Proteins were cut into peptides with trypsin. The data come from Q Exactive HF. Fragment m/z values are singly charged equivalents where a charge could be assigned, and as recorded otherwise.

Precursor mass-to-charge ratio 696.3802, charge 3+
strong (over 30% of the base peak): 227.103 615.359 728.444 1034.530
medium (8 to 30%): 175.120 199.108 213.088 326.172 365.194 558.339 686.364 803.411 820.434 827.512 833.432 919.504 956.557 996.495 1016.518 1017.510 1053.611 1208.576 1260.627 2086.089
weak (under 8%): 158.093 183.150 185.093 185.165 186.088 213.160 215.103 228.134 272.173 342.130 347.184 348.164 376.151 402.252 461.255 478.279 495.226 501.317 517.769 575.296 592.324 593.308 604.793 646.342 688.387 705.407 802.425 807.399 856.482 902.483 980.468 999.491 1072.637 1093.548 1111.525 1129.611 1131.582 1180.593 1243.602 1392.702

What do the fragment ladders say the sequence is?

In neutral form, the 3+ precursor at m/z 696.3802 has a mass of 2086.119 Da.

y series, C-terminal end first, starting from the mass of water plus a proton (19.018):
y1 175.120: +156.102 = R
y3 402.252: +227.132 = a gap that may be A + R, or L/I + N, or Q + V (this step gives no order)
y4 501.317: +99.065 = V
y5 558.339: +57.022 = G
y6 615.359: +57.020 = G
y7 728.444: +113.085 = L/I
y8 827.512: +99.068 = V
y9 956.557: +129.045 = E
y10 1053.611: +97.054 = P
Going from the last y ion to the whole peptide (MH+): 1033.52 = an open gap

b ladder, read from the N-terminal end, beginning with a proton (1.007):
b2 228.134: +227.127 = a gap that may be A + R, or L/I + N, or Q + V (this step gives no order)
b3 365.194: +137.060 = H
b4 478.279: +113.085 = L/I
b5 592.324: +114.045 = N
b6 705.407: +113.083 = L/I
b7 820.434: +115.027 = D
b8 919.504: +99.070 = V
b9 1034.530: +115.026 = D
b10 1131.582: +97.052 = P
b11 1260.627: +129.045 = E

These steps get as far as {227.127}HLNLDVDPEVLGGV{227.132}R, leaving the gaps open. L is written for L/I.

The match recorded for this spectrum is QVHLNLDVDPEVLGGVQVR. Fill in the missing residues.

227.127: QV, 227.127 by calculation
227.132: QV, 227.127 by calculation
The whole peptide comes to 2086.117 Da, against 2086.119 measured.

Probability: 99%
Peak assignments:
y1 +R: 175.120
y3 +QV: 402.252
y4 +V: 501.317
y5 +G: 558.339
y6 +G: 615.359
y7 +L: 728.444
y8 +V: 827.512
y9 +E: 956.557
y10 +P: 1053.611
b2 +QV: 228.134
b3 +H: 365.194
b4 +L: 478.279
b5 +N: 592.324
b6 +L: 705.407
b7 +D: 820.434
b8 +V: 919.504
b9 +D: 1034.530
b9^2+: 517.769
b10 +P: 1131.582
b11 +E: 1260.627
y1-NH3: 158.093
b3-H2O: 347.184
b3-NH3: 348.164
b4-NH3: 461.255
b5-NH3: 575.296
b6-NH3: 688.387
b7-H2O: 802.425
b7-NH3: 803.411
b8-NH3: 902.483
b9-H2O: 1016.518
b9-NH3: 1017.510
b11-NH3: 1243.602
DP-CO internal: 185.093
VL-CO internal: 185.165
PE-CO internal: 199.108
DP internal: 213.088
VL internal: 213.160
DV internal: 215.103
PE internal: 227.103
PEV internal: 326.172
DPE internal: 342.130